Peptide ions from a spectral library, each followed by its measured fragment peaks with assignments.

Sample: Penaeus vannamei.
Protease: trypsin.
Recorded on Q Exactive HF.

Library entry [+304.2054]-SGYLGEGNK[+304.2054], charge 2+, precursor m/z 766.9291
136.076	5	immonium Y
139.086	4	?
141.093	17	?
143.101	22	?
143.110	16	?
145.100	38	?
145.110	15	?
147.110	18	?
149.116	5	?
159.104	6	?
161.110	8	?
163.111	18	?
175.119	5	?
188.110	12	?
188.151	5	?
201.182	100	?
203.183	14	?
205.189	5	?
219.192	71	?
221.194	13	?
223.200	5	?
305.208	32	?
362.231	4	?
374.231	15	?
390.293	8	?
392.242	22	b(1)
394.143	5	?
418.290	70	?
431.257	4	b(2)-18
449.264	16	b(2)
451.315	27	y(1)
489.362	7	?
517.358	36	?
565.357	5	y(2)
584.333	19	a(3)
604.390	10	?
612.327	38	b(3)
622.380	19	y(3)
691.429	4	?
697.420	6	a(4)
725.411	26	b(4)
748.433	6	?
749.427	6	?
751.427	4	y(4)
757.924	13	precursor-18^2
782.430	9	b(5)
808.445	24	y(5)
911.474	16	b(6)
921.532	13	y(6)
968.491	5	b(7)
1082.536	14	b(8)
1084.567	6	?
1099.560	4	?
1100.552	8	?
1141.611	13	y(8)
1210.637	10	?
1227.655	6	?
1228.645	72	?
1314.663	20	?
1370.741	5	?
1372.744	10	?
1388.744	6	?
1389.759	6	?
1390.748	19	?
Match probability: 0.99